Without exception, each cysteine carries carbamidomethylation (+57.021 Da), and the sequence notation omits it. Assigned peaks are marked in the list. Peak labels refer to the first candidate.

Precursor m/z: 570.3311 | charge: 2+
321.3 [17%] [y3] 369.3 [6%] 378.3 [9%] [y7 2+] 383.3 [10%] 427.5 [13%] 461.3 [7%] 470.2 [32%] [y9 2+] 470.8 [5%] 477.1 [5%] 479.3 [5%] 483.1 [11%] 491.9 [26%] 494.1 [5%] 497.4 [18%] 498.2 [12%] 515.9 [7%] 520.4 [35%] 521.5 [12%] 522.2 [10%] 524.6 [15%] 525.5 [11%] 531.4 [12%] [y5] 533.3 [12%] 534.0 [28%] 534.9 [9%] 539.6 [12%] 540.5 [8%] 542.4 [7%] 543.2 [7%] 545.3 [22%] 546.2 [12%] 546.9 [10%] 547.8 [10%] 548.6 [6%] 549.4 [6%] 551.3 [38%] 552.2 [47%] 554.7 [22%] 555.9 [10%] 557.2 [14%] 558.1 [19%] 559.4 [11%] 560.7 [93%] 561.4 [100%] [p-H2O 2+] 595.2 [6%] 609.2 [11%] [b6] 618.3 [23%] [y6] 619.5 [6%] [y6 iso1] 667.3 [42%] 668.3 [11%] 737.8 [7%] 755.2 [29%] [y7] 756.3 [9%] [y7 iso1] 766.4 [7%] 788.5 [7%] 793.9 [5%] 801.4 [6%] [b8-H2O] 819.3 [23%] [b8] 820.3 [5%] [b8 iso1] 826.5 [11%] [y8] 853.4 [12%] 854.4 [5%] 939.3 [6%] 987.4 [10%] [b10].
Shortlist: {"AELAHSPLPAK(+6.02)": "confident, 99%"}
Formula: C45[13C]6H84N14O15
Calculated mass: 1138.6442 Da
Explained intensity: 30%
Taxon: Mus musculus
Residues whose order the peaks leave open: A1-E2, P7-L8, P9-A10

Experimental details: Species sampled: Mus musculus. Conditions of this sample: strain: TtT/GF; material: cultured cells; silac mix: vehicle (light) and SB431542 TGFβ receptor I inhibitor (heavy); fraction: fraction 16. Proteins were proteolysed with trypsin. Note that the instrument was LTQ Orbitrap. Fragment m/z values are accurate only to about 0.5.